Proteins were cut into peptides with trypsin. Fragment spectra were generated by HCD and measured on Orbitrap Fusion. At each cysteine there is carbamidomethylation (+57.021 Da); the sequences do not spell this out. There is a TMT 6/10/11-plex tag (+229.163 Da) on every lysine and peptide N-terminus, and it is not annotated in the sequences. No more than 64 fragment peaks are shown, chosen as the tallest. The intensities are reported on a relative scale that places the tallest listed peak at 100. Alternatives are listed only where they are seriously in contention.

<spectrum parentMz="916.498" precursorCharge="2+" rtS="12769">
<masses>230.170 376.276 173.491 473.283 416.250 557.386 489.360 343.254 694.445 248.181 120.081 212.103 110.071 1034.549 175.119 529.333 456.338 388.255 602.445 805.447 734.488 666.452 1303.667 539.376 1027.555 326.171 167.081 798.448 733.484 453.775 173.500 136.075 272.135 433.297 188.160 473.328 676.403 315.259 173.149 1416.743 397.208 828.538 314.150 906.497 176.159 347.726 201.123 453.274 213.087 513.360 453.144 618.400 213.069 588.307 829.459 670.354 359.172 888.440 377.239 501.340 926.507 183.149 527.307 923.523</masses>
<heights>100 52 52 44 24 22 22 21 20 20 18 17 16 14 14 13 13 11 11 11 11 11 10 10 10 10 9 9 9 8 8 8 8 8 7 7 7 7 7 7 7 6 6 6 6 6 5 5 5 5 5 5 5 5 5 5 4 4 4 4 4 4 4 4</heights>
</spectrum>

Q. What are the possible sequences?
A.
1. WLFETQPLDAINR - 99%

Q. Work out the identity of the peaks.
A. 175.119: y1; 473.283: y4; 588.307: y5; 798.448: y7; 926.507: y8; 1027.555: y9; 1303.667: y11; 1416.743: y12; 416.250: b1; 529.333: b2; 676.403: b3; 805.447: b4; 906.497: b5; 1034.549: b6; 272.135: y2-NH3; 388.255: a1; 501.340: a2; 326.171: internal PLD; 397.208: internal PLDA; 120.081: F immonium; 230.170: intact tag

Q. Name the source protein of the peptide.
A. Xin actin binding repeat containing 1 (XIRP1, A0A8D1GT57), residues 293 to 305; it is shared, with other genes numbering 1.

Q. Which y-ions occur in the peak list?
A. y1, y4, y5, y7, y8, y9, y11 and y12.

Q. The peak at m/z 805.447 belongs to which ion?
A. m/z 805.447, ion b4, the first 4 residues (WLFE), charge 1+.